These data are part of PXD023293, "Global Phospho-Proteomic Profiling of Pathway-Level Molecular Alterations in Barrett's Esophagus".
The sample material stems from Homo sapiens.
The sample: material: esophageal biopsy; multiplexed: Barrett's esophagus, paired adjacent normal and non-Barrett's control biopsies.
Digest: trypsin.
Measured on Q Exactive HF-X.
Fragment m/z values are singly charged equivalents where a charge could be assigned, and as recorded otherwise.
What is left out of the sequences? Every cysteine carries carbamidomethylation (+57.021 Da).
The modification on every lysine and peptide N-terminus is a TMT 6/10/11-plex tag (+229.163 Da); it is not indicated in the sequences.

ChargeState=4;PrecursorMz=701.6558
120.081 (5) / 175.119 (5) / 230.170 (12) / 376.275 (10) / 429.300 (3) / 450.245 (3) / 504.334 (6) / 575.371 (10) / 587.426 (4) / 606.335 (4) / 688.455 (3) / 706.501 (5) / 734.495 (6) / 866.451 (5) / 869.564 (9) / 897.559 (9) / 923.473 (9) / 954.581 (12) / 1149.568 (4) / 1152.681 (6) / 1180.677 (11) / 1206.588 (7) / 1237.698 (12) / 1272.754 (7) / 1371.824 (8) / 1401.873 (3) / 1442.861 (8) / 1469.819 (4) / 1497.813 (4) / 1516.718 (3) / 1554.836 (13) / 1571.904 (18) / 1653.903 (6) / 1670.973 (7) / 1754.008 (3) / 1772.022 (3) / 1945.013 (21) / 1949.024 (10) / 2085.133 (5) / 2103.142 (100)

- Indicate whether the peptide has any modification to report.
  No modifications to list.

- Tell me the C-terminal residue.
  Lysine, written K.

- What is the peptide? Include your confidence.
  LESEKLNVAEVTQSEIAQK
Match probability: 0.99

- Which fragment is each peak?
  376.275: y1 | 504.334: y2 | 575.371: y3 | 688.455: y4 | 1272.754: b7 | 1371.824: b8 | 1442.861: b9 | 1571.904: b10 | 1670.973: b11 | 1772.022: b12 | 1754.008: b12-H2O | 230.170: cleaved tag

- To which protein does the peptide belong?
  Alpha-parvin (PARVA, Q9NVD7), residues 136 to 154.